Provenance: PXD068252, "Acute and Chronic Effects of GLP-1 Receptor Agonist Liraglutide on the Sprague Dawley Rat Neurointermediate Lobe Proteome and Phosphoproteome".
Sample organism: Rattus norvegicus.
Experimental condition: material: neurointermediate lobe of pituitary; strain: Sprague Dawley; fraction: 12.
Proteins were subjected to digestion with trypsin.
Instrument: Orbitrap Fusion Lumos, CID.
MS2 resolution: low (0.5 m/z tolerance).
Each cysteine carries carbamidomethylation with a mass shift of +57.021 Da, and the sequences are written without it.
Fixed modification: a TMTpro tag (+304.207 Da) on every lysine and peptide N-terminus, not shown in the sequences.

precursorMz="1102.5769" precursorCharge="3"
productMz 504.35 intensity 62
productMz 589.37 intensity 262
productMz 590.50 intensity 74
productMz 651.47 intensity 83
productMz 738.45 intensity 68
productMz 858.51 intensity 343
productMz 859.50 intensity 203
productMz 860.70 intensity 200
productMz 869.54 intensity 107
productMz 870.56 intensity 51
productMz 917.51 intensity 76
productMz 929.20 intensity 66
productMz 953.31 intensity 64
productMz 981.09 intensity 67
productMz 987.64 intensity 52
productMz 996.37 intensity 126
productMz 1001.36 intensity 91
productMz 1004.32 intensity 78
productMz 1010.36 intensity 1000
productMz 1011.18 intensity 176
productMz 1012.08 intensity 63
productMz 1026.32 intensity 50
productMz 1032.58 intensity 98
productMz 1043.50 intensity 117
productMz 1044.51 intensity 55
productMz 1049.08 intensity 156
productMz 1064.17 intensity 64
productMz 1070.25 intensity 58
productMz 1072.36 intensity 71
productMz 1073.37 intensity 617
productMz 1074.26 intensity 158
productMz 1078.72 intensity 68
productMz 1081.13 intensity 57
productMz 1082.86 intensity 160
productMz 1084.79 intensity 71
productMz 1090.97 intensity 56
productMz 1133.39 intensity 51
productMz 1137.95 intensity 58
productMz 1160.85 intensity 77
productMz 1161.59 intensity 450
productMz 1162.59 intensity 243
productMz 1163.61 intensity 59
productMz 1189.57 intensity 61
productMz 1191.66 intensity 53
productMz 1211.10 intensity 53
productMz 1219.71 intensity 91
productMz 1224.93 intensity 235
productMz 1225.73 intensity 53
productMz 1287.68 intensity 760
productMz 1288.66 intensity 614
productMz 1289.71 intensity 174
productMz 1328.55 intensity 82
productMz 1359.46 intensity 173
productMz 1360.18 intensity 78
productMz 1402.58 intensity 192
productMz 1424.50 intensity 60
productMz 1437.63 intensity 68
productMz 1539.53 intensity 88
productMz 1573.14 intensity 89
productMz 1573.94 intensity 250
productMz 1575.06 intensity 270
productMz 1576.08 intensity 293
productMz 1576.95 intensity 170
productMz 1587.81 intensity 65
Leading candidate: QAFSMYEPGSALKPFGGAPGDELATR
Estimated confidence: very strong, 99%
Alternatives: none in contention
Modifications: only the fixed ones
Calculated monoisotopic mass: 3304.7047 Da
Matched intensity: 63%
Backbone bonds with an ion: 14 of 25
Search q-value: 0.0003
Order taken from the database: Q1-A2, P8-G9, L12-K13, P14-F15, G17-A18, P19-D21, E22-R26
Interpreted peaks:
- b2, 504.35
- y5, 589.37
- y5 iso1, 590.50
- b3, 651.47
- b4, 738.45
- y8, 858.51
- y8 iso1, 859.50
- b5, 869.54
- b5 iso1, 870.56
- y15^2+, 917.51
- y17^2+, 996.37
- b13-H2O^2+, 1001.36
- b13^2+, 1010.36
- b6, 1032.58
- y11, 1043.50
- y11 iso1, 1044.51
- y19-H2O^2+, 1064.17
- y19^2+, 1073.37
- b16^2+, 1160.85
- b7, 1161.59
- b7 iso1, 1162.59
- b18^2+, 1224.93
- y13, 1287.68
- y13 iso1, 1288.66
- y23^2+, 1328.55
- b21^2+, 1359.46
- b10, 1402.58